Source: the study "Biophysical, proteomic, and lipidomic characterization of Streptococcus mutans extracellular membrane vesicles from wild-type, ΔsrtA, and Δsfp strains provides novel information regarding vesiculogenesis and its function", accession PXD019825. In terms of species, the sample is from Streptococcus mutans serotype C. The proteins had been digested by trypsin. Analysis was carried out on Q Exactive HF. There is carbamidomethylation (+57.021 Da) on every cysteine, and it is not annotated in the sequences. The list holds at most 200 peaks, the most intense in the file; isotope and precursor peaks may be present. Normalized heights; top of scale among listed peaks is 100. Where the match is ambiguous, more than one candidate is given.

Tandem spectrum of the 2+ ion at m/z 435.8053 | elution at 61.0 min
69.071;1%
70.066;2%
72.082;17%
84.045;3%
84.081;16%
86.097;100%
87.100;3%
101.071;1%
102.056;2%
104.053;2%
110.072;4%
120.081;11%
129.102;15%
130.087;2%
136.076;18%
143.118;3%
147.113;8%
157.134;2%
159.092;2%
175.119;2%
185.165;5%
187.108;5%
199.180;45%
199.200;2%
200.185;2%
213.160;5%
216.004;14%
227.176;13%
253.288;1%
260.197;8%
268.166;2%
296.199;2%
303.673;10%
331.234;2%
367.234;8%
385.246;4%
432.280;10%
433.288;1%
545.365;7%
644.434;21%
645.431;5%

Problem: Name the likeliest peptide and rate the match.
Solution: LIVITALK, 0.99

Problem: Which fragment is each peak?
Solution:
- imm. V, 72.082
- imm. K-NH3, 84.081
- imm. L/I, 86.097
- imm. L/I isotope, 87.100
- y_1-H2O, 129.102
- y_1-NH3, 130.087
- y_1, 147.113
- int IV-CO, 185.165
- a_2, 199.180
- a_2 isotope, 200.185
- int IV, 213.160
- b_2, 227.176
- y_2, 260.197
- y_3, 331.234
- int VITA, 385.246
- y_4, 432.280
- y_5, 545.365
- y_6, 644.434